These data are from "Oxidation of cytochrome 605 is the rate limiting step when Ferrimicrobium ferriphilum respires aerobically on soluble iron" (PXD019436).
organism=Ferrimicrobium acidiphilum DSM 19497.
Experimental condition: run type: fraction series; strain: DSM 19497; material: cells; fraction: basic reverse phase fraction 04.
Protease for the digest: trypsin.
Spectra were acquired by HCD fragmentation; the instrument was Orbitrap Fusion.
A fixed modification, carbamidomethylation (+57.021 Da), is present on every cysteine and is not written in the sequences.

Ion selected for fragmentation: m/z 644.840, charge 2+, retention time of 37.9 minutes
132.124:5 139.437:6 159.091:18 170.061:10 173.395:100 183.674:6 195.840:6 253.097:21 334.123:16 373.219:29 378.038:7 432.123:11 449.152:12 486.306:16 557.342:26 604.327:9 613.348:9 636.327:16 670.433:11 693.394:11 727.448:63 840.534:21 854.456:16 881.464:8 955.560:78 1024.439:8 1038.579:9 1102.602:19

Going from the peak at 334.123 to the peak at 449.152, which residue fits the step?
It works out to 115.029, which fits asparagine (N) with deamidation (residue mass 115.027).

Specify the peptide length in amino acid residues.
Residue count: 11.

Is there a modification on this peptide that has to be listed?
Yes, modified as follows: oxidation on M2 and deamidation on N3.

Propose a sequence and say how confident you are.
WM[Oxidation]N[Deamidated]LGLALPTR (prob. 0.98)

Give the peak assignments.
159.091 Imm-W
334.123 b2
373.219 y3
432.123 b3-17
449.152 b3
486.306 y4
557.342 y5
636.327 precursor-17(2+)
670.433 y6
727.448 y7
840.534 y8
955.560 y9
1102.602 y10